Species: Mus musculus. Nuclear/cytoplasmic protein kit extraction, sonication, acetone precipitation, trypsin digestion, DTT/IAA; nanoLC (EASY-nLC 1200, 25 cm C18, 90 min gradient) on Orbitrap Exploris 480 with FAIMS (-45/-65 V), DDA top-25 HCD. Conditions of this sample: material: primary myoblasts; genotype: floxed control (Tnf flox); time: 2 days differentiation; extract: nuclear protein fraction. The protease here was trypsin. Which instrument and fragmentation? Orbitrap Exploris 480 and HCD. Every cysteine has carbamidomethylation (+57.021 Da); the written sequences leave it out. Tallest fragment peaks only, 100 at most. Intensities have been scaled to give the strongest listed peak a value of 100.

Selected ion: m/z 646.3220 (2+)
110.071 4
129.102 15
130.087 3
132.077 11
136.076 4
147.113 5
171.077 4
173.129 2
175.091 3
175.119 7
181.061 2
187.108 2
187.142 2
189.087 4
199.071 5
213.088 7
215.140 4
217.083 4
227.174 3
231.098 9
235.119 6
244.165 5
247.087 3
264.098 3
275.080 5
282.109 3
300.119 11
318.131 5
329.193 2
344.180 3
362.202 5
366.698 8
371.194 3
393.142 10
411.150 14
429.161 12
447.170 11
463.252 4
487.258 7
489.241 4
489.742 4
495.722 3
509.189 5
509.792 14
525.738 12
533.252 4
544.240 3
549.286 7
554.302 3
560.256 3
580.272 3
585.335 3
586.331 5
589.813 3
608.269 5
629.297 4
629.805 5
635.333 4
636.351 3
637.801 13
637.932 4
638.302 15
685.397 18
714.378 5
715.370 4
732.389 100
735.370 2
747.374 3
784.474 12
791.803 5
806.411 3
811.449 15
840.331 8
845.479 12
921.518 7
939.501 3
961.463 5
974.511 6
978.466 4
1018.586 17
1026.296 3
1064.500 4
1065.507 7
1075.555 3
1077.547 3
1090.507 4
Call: ESTEIPTATSQK - 99%
Modified residues: none; Formula: C53H90N14O23; Monoisotopic mass: 1290.6303 Da; Explained intensity: 44%; Bond coverage: 8 of 11; Taxon: Mus musculus; Precursor neutral mass: 1290.629 Da
Peak annotations: 129.102 [y(1)-H2O], 130.087 [y(1)-NH3], 147.113 [y(1)], 189.087 [a(2)], 199.071 [b(2)-H2O], 217.083 [b(2)], 300.119 [b(3)-H2O], 318.131 [b(3)], 344.180 [internal TEI], 362.202 [y(3)], 366.698 [y(7)++], 371.194 [internal PTAT], 429.161 [b(4)-H2O], 447.170 [b(4)], 463.252 [y(4)], 560.256 [b(5)], 635.333 [y(6)], 637.801 [prec-NH3++], 638.302 [prec-NH3++ isotope], 714.378 [y(7)-H2O], 715.370 [y(7)-NH3], 732.389 [y(7)], 845.479 [y(8)], 974.511 [y(9)], 1075.555 [y(10)]
Looks chimeric with: NCPHVVVGTPGR, charge 2, m/z 646.83; its peaks: 175.119 [y(1)], 275.080 [b(2)], 329.193 [y(3)], 509.189 [b(4)], 586.331 [y(6)], 685.397 [y(7)], 1018.586 [y(10)]